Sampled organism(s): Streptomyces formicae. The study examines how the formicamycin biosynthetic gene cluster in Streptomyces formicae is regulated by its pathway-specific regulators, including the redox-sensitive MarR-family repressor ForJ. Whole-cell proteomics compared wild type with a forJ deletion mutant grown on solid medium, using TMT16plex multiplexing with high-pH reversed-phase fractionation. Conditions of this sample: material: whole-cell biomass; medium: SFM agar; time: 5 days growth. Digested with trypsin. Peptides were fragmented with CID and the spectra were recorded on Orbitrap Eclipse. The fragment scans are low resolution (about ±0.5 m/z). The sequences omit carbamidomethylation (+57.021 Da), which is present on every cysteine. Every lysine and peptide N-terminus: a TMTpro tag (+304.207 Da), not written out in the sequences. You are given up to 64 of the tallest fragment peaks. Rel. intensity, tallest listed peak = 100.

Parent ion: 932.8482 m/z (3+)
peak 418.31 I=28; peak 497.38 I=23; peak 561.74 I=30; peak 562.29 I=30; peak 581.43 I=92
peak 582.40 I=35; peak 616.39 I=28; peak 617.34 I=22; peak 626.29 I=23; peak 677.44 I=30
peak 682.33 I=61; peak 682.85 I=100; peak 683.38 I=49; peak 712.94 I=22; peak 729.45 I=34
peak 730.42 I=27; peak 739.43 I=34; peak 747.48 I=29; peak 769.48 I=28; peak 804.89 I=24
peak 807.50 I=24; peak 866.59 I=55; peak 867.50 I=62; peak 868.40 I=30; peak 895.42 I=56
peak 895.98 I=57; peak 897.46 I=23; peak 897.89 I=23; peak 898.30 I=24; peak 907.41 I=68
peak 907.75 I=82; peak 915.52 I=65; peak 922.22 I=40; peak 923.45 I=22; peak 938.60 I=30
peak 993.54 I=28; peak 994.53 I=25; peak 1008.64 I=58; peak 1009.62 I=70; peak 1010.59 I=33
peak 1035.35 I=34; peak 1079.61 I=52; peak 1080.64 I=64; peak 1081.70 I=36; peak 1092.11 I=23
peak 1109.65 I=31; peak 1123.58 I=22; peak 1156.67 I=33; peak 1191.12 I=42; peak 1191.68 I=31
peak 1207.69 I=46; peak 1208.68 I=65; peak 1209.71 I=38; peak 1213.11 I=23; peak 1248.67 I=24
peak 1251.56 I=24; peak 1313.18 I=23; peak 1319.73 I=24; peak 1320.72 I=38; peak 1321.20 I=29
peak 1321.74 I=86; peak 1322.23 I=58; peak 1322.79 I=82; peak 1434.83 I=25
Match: LYPEDAEQLLLQAAAHLELAGAR
Confidence: 99%
Not ruled out: -
Formula: C119[13C]7H203N31[15N]2O38 | Mass error: +3.1 ppm | Share of listed intensity explained: 23% | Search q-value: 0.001 | Measured neutral mass: 2795.523 Da | Residues the ladder does not order: P3-E4, D5-A6, E7-L10, E18-R23
Annotation: {"418.31": "b1", "497.38": "b6^2", "581.43": "b2", "582.40": "b2 13C", "616.39": "y6", "729.45": "y7", "807.50": "b4", "866.59": "y8", "895.42": "b13^2", "993.54": "b6", "1008.64": "y10", "1079.61": "y11", "1207.69": "y12", "1320.72": "y13"}